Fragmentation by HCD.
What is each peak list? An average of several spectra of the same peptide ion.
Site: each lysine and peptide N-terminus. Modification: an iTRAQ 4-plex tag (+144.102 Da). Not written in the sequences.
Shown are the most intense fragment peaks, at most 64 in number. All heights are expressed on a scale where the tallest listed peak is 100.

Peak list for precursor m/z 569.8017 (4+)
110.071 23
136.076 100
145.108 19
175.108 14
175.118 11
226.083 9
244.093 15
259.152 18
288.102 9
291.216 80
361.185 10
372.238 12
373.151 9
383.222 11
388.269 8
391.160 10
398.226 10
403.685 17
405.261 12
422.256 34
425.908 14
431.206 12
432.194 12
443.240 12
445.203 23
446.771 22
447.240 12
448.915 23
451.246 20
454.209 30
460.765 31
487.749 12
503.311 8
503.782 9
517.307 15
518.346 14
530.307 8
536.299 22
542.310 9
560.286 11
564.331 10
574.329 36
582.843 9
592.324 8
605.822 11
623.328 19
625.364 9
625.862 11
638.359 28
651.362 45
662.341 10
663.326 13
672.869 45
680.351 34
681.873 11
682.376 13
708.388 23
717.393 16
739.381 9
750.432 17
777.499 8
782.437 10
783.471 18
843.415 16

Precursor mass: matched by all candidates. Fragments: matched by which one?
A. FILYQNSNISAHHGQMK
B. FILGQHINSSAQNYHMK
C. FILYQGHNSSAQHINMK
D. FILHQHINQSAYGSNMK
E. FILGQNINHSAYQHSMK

FILHQHINQSAYGSNMK (D). Matched ions (b and y): 5 for A, 5 for B, 7 for C, 18 for D and 5 for E.

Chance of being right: 99%
Fragment assignments: 291.216 [y1] | 422.256 [y2] | 536.299 [y3] | 623.328 [y4] | 680.351 [y5] | 843.415 [y6] | 662.341 [y16+++] | 405.261 [b2] | 518.346 [b3] | 783.471 [b5] | 460.765 [b6++] | 517.307 [b7++] | 574.329 [b8++] | 383.222 [b8+++] | 638.359 [b9++] | 425.908 [b9+++] | 681.873 [b10++] | 717.393 [b11++] | 663.326 [y5-NH3] | 672.869 [b10-H2O++] | 708.388 [b11-H2O++] | 110.071 [immonium H] | 136.076 [immonium Y] | 145.108 [intact tag] | 682.376 [b10++ isotope]